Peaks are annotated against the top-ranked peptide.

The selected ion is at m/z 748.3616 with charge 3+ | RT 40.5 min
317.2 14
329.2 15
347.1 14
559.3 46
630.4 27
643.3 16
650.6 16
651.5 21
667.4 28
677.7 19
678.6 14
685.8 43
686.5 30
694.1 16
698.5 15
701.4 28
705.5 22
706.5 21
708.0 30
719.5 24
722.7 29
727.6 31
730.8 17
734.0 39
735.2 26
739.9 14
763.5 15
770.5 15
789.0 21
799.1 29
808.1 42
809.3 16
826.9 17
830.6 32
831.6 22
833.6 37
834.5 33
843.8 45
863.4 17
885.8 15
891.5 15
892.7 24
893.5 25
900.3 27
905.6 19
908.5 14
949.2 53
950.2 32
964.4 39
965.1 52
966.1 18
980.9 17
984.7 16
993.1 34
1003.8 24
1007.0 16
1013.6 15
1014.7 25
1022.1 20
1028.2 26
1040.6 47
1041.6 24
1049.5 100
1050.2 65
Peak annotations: y3 (347.1); y7 (833.6); y15 2+ (789.0); y19 2+ (1028.2); b6 (667.4); b15 2+ (770.5); b16 2+ (826.9); b17 2+ (892.7); b18 2+ (949.2); b19 2+ (1013.6); b20 2+ (1049.5)
Best candidate: TSPYAFQGMAADGIELMLEAK (prob. 90%)
Monoisotopic mass: 2242.0650 Da; Precursor error: -0.9 ppm; Intensity explained: 20%; Stretches of unproven order: T1-S2, P3-F6, Q7-I14

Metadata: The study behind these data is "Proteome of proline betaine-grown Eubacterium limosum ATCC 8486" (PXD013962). Species: Eubacterium limosum. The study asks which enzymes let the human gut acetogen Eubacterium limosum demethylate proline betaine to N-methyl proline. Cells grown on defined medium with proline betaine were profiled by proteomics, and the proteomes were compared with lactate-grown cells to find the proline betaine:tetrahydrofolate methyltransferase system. The digesting enzyme was trypsin. Recorded on Orbitrap Fusion. Fragment m/z values are accurate only to about 0.5.